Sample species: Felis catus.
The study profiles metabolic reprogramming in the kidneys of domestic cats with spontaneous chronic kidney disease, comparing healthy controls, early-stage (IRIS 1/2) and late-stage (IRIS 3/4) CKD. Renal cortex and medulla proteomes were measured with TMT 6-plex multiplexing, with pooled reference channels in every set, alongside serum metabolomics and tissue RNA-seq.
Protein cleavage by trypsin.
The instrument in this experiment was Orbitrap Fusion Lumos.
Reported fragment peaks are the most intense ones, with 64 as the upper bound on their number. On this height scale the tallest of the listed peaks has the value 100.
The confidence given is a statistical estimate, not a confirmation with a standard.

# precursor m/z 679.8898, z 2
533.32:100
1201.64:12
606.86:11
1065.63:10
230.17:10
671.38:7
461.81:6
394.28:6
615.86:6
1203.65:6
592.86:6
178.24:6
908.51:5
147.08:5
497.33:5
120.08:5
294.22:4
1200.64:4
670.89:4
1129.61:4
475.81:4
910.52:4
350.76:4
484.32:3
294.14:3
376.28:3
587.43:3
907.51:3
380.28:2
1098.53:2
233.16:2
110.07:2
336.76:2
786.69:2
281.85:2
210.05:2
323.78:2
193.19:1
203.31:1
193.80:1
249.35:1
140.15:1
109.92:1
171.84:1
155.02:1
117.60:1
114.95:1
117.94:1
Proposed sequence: [+229.1629]-K[+229.1629]LSYDFQ - 0.80
Precursor neutral mass: 1357.765 Da
Ion assignments: 120.08 imm(F), 147.08 y1, 230.17 cleaved tag, 294.14 y2, 475.81 b4²⁺, 533.32 b5²⁺, 587.43 b1, 606.86 b6²⁺, 670.89 parent-H2O²⁺, 671.38 parent-NH3²⁺, 1065.63 b5